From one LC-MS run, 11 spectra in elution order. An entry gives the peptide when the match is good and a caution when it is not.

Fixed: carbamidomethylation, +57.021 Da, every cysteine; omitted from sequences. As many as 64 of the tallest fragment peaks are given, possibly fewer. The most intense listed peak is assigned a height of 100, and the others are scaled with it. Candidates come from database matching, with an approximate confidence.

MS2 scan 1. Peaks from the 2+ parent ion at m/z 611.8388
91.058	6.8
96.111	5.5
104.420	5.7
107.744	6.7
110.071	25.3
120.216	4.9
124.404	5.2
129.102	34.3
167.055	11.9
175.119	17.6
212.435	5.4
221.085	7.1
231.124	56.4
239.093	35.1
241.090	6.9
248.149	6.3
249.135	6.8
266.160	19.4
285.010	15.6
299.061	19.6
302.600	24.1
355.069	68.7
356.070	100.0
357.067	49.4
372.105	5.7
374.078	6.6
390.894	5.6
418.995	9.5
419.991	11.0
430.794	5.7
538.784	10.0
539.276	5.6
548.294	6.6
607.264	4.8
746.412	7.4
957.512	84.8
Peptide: KHPNFVLPDR
Confidence in the match: strong
Also possible: none
Chemical formula: C56H87N17O14
Monoisotopic mass: 1221.6618 Da
Error: +1.0 ppm
Intensity explained: 26%
Source protein: Malate synthase (ASPBRDRAFT_46355, A0A1L9UBU2)
Protein's organism: Aspergillus brasiliensis
Observed mass: 1221.663 Da
What each peak is: immonium H = 110.07, y1 = 175.12, b2-H2O = 248.15, b2-NH3 = 249.14, b2 = 266.16, y9-H2O++ = 538.78, y9-NH3++ = 539.28, y6 = 746.41, y8 = 957.51

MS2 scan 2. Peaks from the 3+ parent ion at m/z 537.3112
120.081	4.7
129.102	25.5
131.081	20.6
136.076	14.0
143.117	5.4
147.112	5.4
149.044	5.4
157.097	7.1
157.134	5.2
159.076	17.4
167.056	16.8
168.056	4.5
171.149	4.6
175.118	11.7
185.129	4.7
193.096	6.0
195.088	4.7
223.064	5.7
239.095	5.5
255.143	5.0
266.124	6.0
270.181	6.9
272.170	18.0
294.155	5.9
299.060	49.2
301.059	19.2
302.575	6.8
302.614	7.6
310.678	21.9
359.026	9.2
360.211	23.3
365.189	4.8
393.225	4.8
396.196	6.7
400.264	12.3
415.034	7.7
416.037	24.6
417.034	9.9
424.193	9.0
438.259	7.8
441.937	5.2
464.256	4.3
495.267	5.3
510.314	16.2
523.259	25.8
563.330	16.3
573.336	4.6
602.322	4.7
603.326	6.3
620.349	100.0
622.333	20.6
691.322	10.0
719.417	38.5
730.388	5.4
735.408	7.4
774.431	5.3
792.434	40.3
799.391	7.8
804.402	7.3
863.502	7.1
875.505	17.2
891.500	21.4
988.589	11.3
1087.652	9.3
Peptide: SAAGHVVLGVVGYKPR
Confidence in the match: very strong
Also possible: none
Chemical formula: C73H120N22O19
Monoisotopic mass: 1608.9100 Da
Error: +1.1 ppm
Intensity explained: 67%
Source protein: Eukaryotic translation initiation factor 3 subunit D (ASPBRDRAFT_198517, A0A1L9UB42)
Protein's organism: Aspergillus brasiliensis
Observed mass: 1608.912 Da
What each peak is: int GV-CO = 129.10, a2 = 131.08, immonium Y = 136.08, int GV = 157.10, b2 = 159.08, y1 = 175.12, int GH = 195.09, y2-NH3 = 255.14, int AGH = 266.12, int VLG = 270.18, y2 = 272.17, int GHV = 294.16, y5++ = 310.68, y6++ = 360.21, int AGHV = 365.19, int GHVV = 393.23, a5 = 396.20, y3 = 400.26, b5 = 424.19, y8++ = 438.26, a6 = 495.27, b6 = 523.26, y4 = 563.33, y5-NH3 = 603.33, y5 = 620.35, b7 = 622.33, y6 = 719.42, b8 = 735.41, b9-H2O = 774.43, b9 = 792.43, a10 = 863.50, y8 = 875.51, b10 = 891.50, y9 = 988.59, y10 = 1087.65

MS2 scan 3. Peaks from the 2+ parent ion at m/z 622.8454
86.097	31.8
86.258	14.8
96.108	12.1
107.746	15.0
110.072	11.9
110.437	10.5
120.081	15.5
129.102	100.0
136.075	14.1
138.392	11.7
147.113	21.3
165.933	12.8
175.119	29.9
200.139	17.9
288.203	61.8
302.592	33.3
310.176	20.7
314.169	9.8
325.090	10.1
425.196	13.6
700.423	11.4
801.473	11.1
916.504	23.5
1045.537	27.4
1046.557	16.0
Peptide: AKEDTAIIDLR
Confidence in the match: very strong
Also possible: none
Chemical formula: C53H93N15O19
Monoisotopic mass: 1243.6772 Da
Error: -0.8 ppm
Intensity explained: 39%
Source protein: PX domain-containing protein (ASPBRDRAFT_115446, A0A1L9UY80)
Protein's organism: Aspergillus brasiliensis
Observed mass: 1243.676 Da
What each peak is: immonium L/I = 86.10, y1 = 175.12, b2 = 200.14, y2 = 288.20, y6 = 700.42, y7 = 801.47, y8 = 916.50, y9 = 1045.54

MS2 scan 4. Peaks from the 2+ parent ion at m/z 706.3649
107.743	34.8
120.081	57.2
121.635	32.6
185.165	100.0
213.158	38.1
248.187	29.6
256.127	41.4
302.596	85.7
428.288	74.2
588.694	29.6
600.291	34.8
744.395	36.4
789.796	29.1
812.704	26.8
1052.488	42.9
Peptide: LVFGGDEEHPAIK
Confidence in the match: strong
Also possible: none
Chemical formula: C64H98N16O20
Monoisotopic mass: 1410.7143 Da
Error: +0.6 ppm
Intensity explained: 50%
Source protein: Sulfate adenylyltransferase (MET3, A0A1L9V2V9)
Protein's organism: Aspergillus brasiliensis
Observed mass: 1410.715 Da
What each peak is: immonium F = 120.08, a2 = 185.17, b2 = 213.16, y4 = 428.29, y11++ = 600.29, y10 = 1052.49

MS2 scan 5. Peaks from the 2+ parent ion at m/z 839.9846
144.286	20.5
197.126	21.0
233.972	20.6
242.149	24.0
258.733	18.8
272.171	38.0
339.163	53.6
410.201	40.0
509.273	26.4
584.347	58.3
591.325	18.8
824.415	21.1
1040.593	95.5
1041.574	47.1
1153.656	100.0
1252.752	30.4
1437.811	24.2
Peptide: QLNAVISQQIGGVVPR
Confidence in the match: strong
Also possible: none
Chemical formula: C73H127N23O22
Monoisotopic mass: 1677.9526 Da
Error: +1.2 ppm
Intensity explained: 78%
Source protein: EDC4-like protein pdc1 beta-propeller domain-containing protein (ASPBRDRAFT_42762, A0A1L9UMN5)
Protein's organism: Aspergillus brasiliensis
Observed mass: 1677.955 Da
What each peak is: int VP = 197.13, b2 = 242.15, y2 = 272.17, b3-NH3 = 339.16, b4-NH3 = 410.20, b5-NH3 = 509.27, y6 = 584.35, y10 = 1040.59, y11 = 1153.66, y12 = 1252.75, y14 = 1437.81

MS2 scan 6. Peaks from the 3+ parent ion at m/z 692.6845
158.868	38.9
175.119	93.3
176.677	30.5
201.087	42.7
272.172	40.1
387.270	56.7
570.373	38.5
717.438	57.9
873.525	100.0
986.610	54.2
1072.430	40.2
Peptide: QM[+15.9949]AEEAVDEAIGVFGLKPR
Confidence in the match: strong
Also possible: none
Chemical formula: C90H146N24O30S
Monoisotopic mass: 2075.0357 Da
Error: -2.0 ppm
Intensity explained: 79%
Source protein: Glycerol-3-phosphate dehydrogenase (ASPBRDRAFT_122007, A0A1L9URF5)
Protein's organism: Aspergillus brasiliensis
Observed mass: 2075.032 Da
What each peak is: y1 = 175.12, int AE = 201.09, y2 = 272.17, y5 = 570.37, y6 = 717.44, y8 = 873.53, y9 = 986.61, b10-H2O = 1072.43

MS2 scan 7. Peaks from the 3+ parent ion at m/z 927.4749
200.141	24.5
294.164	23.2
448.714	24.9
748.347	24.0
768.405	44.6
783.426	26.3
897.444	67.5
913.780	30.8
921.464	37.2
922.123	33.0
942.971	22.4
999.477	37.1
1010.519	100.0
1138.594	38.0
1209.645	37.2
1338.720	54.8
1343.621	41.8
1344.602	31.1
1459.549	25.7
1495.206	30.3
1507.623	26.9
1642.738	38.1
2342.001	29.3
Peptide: LREVGVETSQEDVEAKLEEFGFLR
Confidence in the match: strong
Also possible: none
Chemical formula: C122H194N32O42
Monoisotopic mass: 2779.4028 Da
Error: +0.0 ppm
Intensity explained: 57%
Source protein: ABC transporter domain-containing protein (ASPBRDRAFT_29354, A0A1L9UKX1)
Protein's organism: Aspergillus brasiliensis
Observed mass: 2779.403 Da
What each peak is: y6 = 768.41, b7 = 783.43, y7 = 897.44, parent-H2O+++ = 921.46, y17++ = 999.48, y8 = 1010.52, y9 = 1138.59, y10 = 1209.65, y11 = 1338.72, b12 = 1343.62

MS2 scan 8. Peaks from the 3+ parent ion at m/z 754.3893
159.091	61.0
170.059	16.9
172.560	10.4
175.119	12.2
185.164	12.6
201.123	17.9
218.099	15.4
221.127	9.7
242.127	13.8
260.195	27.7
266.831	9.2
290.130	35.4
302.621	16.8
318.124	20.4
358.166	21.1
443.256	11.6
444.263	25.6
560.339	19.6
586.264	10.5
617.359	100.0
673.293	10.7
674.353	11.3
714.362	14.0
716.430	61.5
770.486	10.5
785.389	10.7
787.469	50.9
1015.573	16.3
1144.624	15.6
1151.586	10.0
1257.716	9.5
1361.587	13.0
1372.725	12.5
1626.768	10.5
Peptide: WMQSDIKDIEDLAVGSGGVIK
Confidence in the match: very strong
Also possible: none
Chemical formula: C99H161N25O33S
Monoisotopic mass: 2260.1409 Da
Error: +2.3 ppm
Intensity explained: 63%
Source protein: Rieske domain-containing protein (ASPBRDRAFT_43625, A0A1L9UKJ0)
Protein's organism: Aspergillus brasiliensis
Observed mass: 2260.146 Da
What each peak is: immonium W = 159.09, y2 = 260.20, a2 = 290.13, b2 = 318.12, y6 = 560.34, y7 = 617.36, y8 = 716.43, y9 = 787.47, y11 = 1015.57, y12 = 1144.62, y13 = 1257.72, b11 = 1361.59, y14 = 1372.73, b14-H2O = 1626.77

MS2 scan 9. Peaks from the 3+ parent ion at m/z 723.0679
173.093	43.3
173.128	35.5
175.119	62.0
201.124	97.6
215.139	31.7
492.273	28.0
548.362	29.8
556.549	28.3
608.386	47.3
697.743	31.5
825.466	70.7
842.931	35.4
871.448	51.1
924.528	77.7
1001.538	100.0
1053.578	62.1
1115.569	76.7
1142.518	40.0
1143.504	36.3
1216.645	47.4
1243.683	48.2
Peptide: GRLPAIYTELEVNYFLLR
Confidence in the match: strong
Also possible: none
Chemical formula: C102H159N25O27
Monoisotopic mass: 2166.1837 Da
Error: -0.9 ppm
Intensity explained: 49%
Source protein: Eukaryotic translation initiation factor 2 subunit gamma (ASPBRDRAFT_66284, A0A1L9UHY7)
Protein's organism: Aspergillus brasiliensis
Observed mass: 2166.182 Da
What each peak is: y1 = 175.12, b9-H2O++ = 492.27, y4 = 548.36, b6 = 608.39, y6 = 825.47, y7 = 924.53, b9 = 1001.54, y8 = 1053.58, b11 = 1243.68

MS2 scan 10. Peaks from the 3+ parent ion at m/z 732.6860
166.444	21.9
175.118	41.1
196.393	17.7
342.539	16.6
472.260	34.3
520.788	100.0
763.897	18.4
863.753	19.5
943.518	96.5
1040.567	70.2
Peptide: NPMSVMGYEFPPLLQTTDR
Confidence in the match: weak
Also possible: none
Observed mass: 2195.036 Da
What each peak is: y1 = 175.12, y8++ = 472.26, y9++ = 520.79, y8 = 943.52, y9 = 1040.57

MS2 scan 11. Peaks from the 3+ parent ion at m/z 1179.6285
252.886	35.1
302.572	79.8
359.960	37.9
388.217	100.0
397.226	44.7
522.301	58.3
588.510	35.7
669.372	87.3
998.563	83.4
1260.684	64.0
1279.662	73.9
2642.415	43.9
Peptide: LASLHFPEDVAVKDVLDQAEVVYPWLLTPGSK
Confidence in the match: weak
Also possible: none
Observed mass: 3535.864 Da
What each peak is: y4 = 388.22, b5 = 522.30, b6 = 669.37, y9 = 998.56, y11 = 1260.68, b12 = 1279.66, y24 = 2642.42

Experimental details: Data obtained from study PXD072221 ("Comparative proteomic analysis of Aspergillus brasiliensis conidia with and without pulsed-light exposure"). Taxon: Aspergillus brasiliensis CBS 101740. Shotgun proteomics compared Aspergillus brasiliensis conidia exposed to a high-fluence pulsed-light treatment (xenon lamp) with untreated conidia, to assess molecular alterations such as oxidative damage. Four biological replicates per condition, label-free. Protein cleavage by trypsin. For these measurements the instrument was Q Exactive HF.